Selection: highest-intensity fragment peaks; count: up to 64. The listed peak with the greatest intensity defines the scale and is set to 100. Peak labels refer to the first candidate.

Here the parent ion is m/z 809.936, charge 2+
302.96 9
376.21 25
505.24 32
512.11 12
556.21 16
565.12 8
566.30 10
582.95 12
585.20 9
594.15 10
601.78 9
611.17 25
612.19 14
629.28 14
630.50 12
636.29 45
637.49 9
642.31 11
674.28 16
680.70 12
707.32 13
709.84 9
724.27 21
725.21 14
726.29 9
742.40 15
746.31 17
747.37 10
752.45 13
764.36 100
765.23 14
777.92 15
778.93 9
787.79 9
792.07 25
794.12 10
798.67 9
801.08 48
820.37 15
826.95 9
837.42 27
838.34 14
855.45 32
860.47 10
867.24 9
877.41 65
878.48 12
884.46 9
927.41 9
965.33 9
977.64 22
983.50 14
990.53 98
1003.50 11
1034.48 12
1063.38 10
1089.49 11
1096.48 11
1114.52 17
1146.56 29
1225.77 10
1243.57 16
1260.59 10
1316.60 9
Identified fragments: y1 376.21, y2 505.24, b6-H2O 512.11, b7-H2O 611.17, b7 629.28, y3 636.29, y3 iso1 637.49, y10²⁺ 674.28, y11²⁺ 709.84, b8-H2O 724.27, b8 742.40, y4-H2O 746.31, y4 764.36, y4 iso1 765.23, precursor-H2O²⁺ 801.08, b9-H2O 837.42, b9 855.45, y5-NH3 860.47, y5 877.41, y5 iso1 878.48, b10 983.50, y6 990.53, y7 1089.49, b11-H2O 1096.48, b11 1114.52, y8 1146.56, b12 1243.57, y9 1260.59
Likeliest peptide: EAASNGVLIQMEK(tmt) (99%)
Modifications: a TMT 6/10/11-plex tag on K13
Calculated mass: 1617.8599 Da
Backbone bonds with an ion: 11 of 12
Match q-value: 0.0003
Protein match: Cerebellin-1 (CBLN1, P23435)
Residues: 151-163
Organism: Homo sapiens
Precursor neutral mass: 1617.857 Da
Residues the ladder does not order: E1-A2

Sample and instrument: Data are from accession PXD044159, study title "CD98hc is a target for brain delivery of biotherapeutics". This sample is of Homo sapiens origin. Enzyme: trypsin. The instrument was Orbitrap Fusion, and the fragmentation method was CID. Fragments were measured at unit resolution, so match them within 0.5 m/z.